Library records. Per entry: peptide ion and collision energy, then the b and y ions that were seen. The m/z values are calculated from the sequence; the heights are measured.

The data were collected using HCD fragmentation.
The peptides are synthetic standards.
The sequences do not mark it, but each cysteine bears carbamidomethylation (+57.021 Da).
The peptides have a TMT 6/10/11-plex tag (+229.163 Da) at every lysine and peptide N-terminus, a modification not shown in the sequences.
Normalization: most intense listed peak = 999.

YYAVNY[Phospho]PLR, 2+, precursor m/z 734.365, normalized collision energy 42
- [175.1190, 999] "y1"
- [627.3340, 849] "b3"
- [393.2336, 669] "b1"
- [840.4453, 619] "b5"
- [556.2969, 549] "b2"
- [726.4024, 460] "b4"
- [385.2558, 390] "y3"
- [912.4339, 180] "y7"
- [1075.4972, 170] "y8"
- [742.3284, 140] "y5"
- [1083.4750, 120] "b6"
- [288.2030, 50] "y2"

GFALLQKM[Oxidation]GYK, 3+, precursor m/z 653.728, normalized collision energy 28
- [608.8945, 999] "b7 2+"
- [618.3813, 609] "b4"
- [596.3605, 430] "y3"
- [671.4019, 410] "y7 2+"
- [731.4653, 370] "b5"
- [376.2757, 360] "y1"
- [614.8599, 290] "y6 2+"
- [434.2601, 260] "b2"
- [505.2972, 250] "b3"
- [763.4625, 240] "y9 2+"
- [682.4122, 210] "b8 2+"
- [287.1917, 200] "b1"
- [550.8306, 190] "y5 2+"
- [743.3959, 170] "y4"
- [792.4547, 170] "b10 2+"
- [836.9966, 160] "y10 2+"
- [727.9439, 150] "y8 2+"
- [859.5239, 140] "b6"
- [710.9230, 100] "b9 2+"
- [539.3391, 80] "y2"

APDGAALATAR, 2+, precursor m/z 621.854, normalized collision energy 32
- [942.5003, 999] "y10"
- [301.2073, 779] "b1"
- [730.4206, 609] "y8"
- [513.2870, 420] "b3"
- [712.3827, 240] "b6"
- [175.1190, 210] "y1"
- [825.4668, 120] "b7"
- [896.5039, 120] "b8"
- [641.3456, 70] "b5"
- [1068.5887, 70] "b10"
- [997.5516, 60] "b9"
- [845.4476, 50] "y9"
- [471.7538, 40] "y10 2+"
- [418.2408, 30] "y4"
- [531.3250, 30] "y5"
- [602.3621, 30] "y6"
- [246.1561, 20] "y2"
- [347.2037, 20] "y3"
- [570.3085, 20] "b4"
- [673.3992, 20] "y7"
- [398.2601, 10] "b2"

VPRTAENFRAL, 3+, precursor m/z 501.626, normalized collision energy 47
- [329.2386, 999] "b1"
- [499.2850, 360] "b7 2+"
- [442.2636, 240] "b6 2+"
- [620.3515, 170] "y5"
- [132.1019, 140] "y1"
- [820.4312, 120] "y7"
- [291.6999, 100] "b3 2+"
- [749.3940, 100] "y6"
- [921.4789, 100] "y8"
- [506.3085, 80] "y4"
- [572.8193, 80] "b8 2+"
- [587.8200, 70] "y10 2+"
- [203.1390, 60] "y2"
- [359.2401, 50] "y3"
- [377.7423, 40] "b5 2+"
- [997.5628, 30] "b7"

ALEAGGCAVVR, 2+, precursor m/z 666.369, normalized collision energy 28
- [175.1190, 999] "y1"
- [543.3340, 919] "b3"
- [301.2073, 889] "b1"
- [789.4036, 849] "y8"
- [1031.5303, 729] "y10"
- [414.2914, 619] "b2"
- [918.4462, 500] "y9"
- [1058.5502, 490] "b9"
- [1157.6187, 420] "b10"
- [959.4818, 410] "b8"
- [718.3665, 350] "y7"
- [614.3711, 340] "b4"
- [888.4446, 160] "b7"
- [661.3450, 120] "y6"
- [274.1874, 100] "y2"
- [728.4140, 100] "b6"
- [444.2929, 60] "y4"

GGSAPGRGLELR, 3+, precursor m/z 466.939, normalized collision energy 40
- [175.1190, 999] "y1"
- [431.2452, 589] "b3"
- [502.2823, 559] "b4"
- [556.3065, 430] "b10 2+"
- [288.2030, 350] "y2"
- [587.3511, 330] "y5"
- [556.8122, 270] "y11 2+"
- [344.2131, 130] "b2"
- [417.2456, 90] "y3"
- [491.7852, 90] "b9 2+"
- [287.1917, 80] "b1"
- [449.2669, 80] "y8 2+"
- [612.8485, 80] "b11 2+"
- [406.7325, 70] "b7 2+"
- [435.2432, 70] "b8 2+"
- [530.3297, 70] "y4"
- [656.3565, 70] "b6"
- [484.7854, 40] "y9 2+"
- [528.3015, 30] "y10 2+"
- [372.2298, 20] "y6 2+"

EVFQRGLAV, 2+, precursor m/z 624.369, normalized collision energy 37
- [359.2128, 999] "b1"
- [445.2583, 901] "b5 2+"
- [458.2812, 771] "b2"
- [605.3496, 771] "b3"
- [889.5254, 576] "y8"
- [565.8296, 565] "b8 2+"
- [189.1234, 543] "y2"
- [733.4082, 423] "b4"
- [790.4570, 391] "y7"
- [530.3110, 369] "b7 2+"
- [473.7690, 293] "b6 2+"
- [118.0863, 195] "y1"
- [515.3300, 141] "y5"
- [643.3886, 119] "y6"
- [302.2074, 22] "y3"
- [1059.6149, 22] "b7"

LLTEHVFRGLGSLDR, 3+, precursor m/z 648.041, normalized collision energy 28
- [884.5014, 999] "b14 2+"
- [175.1190, 833] "y1"
- [628.8466, 666] "y11 2+"
- [412.2474, 333] "b5 2+"
- [535.3158, 333] "b7 2+"
- [686.4286, 333] "b4"
- [343.2543, 166] "b1"
- [717.3890, 166] "y7"
- [800.4337, 166] "y14 2+"

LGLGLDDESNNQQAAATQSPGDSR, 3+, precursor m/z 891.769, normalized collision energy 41
- [262.1510, 999] "y2"
- [913.5192, 619] "b7"
- [798.4922, 480] "b6"
- [570.3813, 400] "b4"
- [531.2521, 350] "y5"
- [513.3598, 330] "b3"
- [1042.5618, 310] "b8"
- [989.4647, 290] "y10"
- [683.4653, 280] "b5"
- [918.4276, 280] "y9"
- [1060.5018, 280] "y11"
- [618.2842, 260] "y6"
- [847.3904, 250] "y8"
- [175.1190, 210] "y1"
- [400.2757, 190] "b2"
- [343.2543, 170] "b1"
- [746.3428, 140] "y7"
- [1129.5939, 130] "b9"
- [1243.6367, 90] "b10"
- [1188.5603, 80] "y12"

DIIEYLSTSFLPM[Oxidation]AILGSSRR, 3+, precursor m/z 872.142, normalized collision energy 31
- [700.4079, 999] "b4"
- [863.4712, 999] "b5"
- [1103.5990, 999] "y10"
- [175.1190, 500] "y1"
- [345.1971, 500] "b1"
- [552.3032, 500] "y10 2+"
- [976.5552, 500] "b6"